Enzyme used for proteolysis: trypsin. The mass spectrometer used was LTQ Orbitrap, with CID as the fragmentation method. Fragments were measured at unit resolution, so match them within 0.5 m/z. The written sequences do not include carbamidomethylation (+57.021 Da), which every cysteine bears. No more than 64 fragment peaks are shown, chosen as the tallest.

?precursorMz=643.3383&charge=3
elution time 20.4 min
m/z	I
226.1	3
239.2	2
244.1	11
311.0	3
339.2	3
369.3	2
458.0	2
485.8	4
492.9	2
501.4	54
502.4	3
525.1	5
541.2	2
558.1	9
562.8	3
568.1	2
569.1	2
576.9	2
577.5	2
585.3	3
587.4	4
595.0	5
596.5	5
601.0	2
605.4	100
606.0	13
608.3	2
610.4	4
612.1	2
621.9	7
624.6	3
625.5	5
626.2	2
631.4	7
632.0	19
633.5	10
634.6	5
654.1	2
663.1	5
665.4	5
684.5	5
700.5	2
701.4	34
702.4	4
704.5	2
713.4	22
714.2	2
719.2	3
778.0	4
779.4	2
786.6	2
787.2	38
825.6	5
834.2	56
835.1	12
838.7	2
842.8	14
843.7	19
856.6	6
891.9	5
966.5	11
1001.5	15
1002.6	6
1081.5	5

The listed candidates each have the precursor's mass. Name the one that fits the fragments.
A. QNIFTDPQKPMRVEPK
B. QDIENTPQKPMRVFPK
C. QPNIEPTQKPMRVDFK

Option A, QNIFTDPQKPMRVEPK. The b and y ions that match come to 13 for A, 9 for B and 3 for C.

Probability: 99%
Annotation: y2 = 244.1; b3-NH3 = 339.2; y8²⁺ = 492.9; b10²⁺ = 585.3; b5-NH3 = 587.4; y10²⁺ = 605.4; y5-H2O = 610.4; y11²⁺ = 663.1; b6-H2O = 701.4; y12²⁺ = 713.4; b6 = 719.2; y13²⁺ = 787.2; b14-H2O²⁺ = 834.2; b14²⁺ = 842.8; y14²⁺ = 843.7; y7 = 856.6; y8-H2O = 966.5